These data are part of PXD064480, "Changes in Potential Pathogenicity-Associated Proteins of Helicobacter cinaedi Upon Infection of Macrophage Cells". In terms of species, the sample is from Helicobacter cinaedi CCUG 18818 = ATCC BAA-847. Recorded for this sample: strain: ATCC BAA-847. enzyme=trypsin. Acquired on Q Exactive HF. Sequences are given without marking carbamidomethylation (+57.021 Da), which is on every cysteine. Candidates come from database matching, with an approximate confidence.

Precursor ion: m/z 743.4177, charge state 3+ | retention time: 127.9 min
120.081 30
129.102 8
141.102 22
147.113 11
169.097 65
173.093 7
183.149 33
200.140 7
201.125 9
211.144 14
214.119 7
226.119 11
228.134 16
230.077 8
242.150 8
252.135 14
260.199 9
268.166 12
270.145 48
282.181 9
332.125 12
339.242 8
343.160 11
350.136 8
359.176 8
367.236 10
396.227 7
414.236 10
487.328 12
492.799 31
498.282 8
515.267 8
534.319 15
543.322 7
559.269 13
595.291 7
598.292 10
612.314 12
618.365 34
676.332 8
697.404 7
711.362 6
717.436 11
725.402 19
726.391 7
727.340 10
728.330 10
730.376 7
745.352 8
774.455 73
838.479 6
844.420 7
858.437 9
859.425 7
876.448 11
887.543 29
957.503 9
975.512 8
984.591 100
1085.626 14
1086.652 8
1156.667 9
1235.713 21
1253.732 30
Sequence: LSVNLDSFVPATPLGVMNLLK, 99%
Chemical formula: C102H170N24O29S
Error: +1.2 ppm
Observed mass: 2227.231 Da
Marked peaks:
120.081 30 immonium F
129.102 8 y(1)-H2O
141.102 22 int PA-CO
147.113 11 y(1)
169.097 65 int PA
173.093 7 int AT
183.149 33 int PL-CO
200.140 7 int NL-CO
201.125 9 b(2)
211.144 14 int PL
214.119 7 int VN
226.119 11 ?
228.134 16 int NL
230.077 8 ?
242.150 8 ?
252.135 14 int PAT-H2O
260.199 9 y(2)
268.166 12 int VPA
270.145 48 int PAT
282.181 9 b(3)-H2O
332.125 12 int DSF-H2O
339.242 8 ?
343.160 11 int NLD
350.136 8 int DSF
359.176 8 int MNL
367.236 10 int PLGV
396.227 7 b(4)-H2O
414.236 10 b(4)
487.328 12 y(4)
492.799 31 y(9)++
498.282 8 ?
515.267 8 ?
534.319 15 y(10)-H2O++
543.322 7 y(10)++
559.269 13 ?
595.291 7 ?
598.292 10 ?
612.314 12 int PLGVMN
618.365 34 y(5)
676.332 8 ?
697.404 7 ?
711.362 6 b(7)-H2O
717.436 11 y(6)
725.402 19 ?
726.391 7 ?
727.340 10 ?
728.330 10 ?
730.376 7 ?
745.352 8 ?
774.455 73 y(7)
838.479 6 ?
844.420 7 ?
858.437 9 b(8)-H2O
859.425 7 b(8)-NH3
876.448 11 b(8)
887.543 29 y(8)
957.503 9 b(9)-H2O
975.512 8 b(9)
984.591 100 y(9)
1085.626 14 y(10)
1086.652 8 ?
1156.667 9 y(11)
1235.713 21 y(12)-H2O
1253.732 30 y(12)